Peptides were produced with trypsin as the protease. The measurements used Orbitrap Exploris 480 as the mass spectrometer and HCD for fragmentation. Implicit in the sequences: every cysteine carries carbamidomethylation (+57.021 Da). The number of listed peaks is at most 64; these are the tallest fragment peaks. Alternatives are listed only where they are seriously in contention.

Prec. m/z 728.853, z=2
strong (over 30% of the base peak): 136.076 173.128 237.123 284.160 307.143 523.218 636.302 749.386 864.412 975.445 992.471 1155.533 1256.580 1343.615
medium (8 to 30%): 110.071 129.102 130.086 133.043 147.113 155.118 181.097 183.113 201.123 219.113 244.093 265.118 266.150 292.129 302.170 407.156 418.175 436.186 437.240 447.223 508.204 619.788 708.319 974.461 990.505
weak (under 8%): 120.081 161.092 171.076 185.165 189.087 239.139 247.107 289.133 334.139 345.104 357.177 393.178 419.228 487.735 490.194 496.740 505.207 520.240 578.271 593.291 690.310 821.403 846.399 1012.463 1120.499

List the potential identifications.
  LSTYQDILSECK - 0.99

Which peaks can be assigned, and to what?
y(1)-H2O 129.102
y(1)-NH3 130.086
imm(C(cam)) 133.043
imm(Y) 136.076
y(1) 147.113
internal-ST-CO 161.092
internal-ST-H2O 171.076
a(2) 173.128
b(2)-H2O 183.113
internal-ST 189.087
b(2) 201.123
internal-TY-CO 237.123
internal-QD 244.093
internal-TY-H2O 247.107
internal-TY 265.118
b(3)-H2O 284.160
y(2)-H2O 289.133
internal-YQ 292.129
b(3) 302.170
y(2) 307.143
internal-QDI 357.177
internal-TYQ 393.178
internal-YQD 407.156
y(3)-H2O 418.175
y(3) 436.186
b(4)-H2O 447.223
y(8)-H2O++ 487.735
internal-LSEC 490.194
y(8)++ 496.740
y(4)-H2O 505.207
internal-TYQD 508.204
internal-YQDI 520.240
y(4) 523.218
y(9)++ 578.271
b(5) 593.291
y(10)-H2O++ 619.788
y(5) 636.302
b(6)-H2O 690.310
b(6) 708.319
y(6) 749.386
b(7) 821.403
y(7)-H2O 846.399
y(7) 864.412
y(8)-H2O 974.461
y(8)-NH3 975.445
y(8) 992.471
y(9) 1155.533
y(10) 1256.580
y(11) 1343.615

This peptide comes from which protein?
Uncharacterized GPI-anchored protein At5g19230-like domain-containing protein (HID58_013493, A0ABQ8E420, Brassica napus), residues 89 to 100; it is shared, with other genes numbering 2.

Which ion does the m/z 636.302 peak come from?
That peak, m/z 636.302, is y(5): the last 5 residues (LSECK), charge 1+.

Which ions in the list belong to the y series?
y1, y2, y3, y4, y5, y6, y7, y8, y9, y10 and y11.

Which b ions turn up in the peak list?
b2, b3, b5, b6 and b7.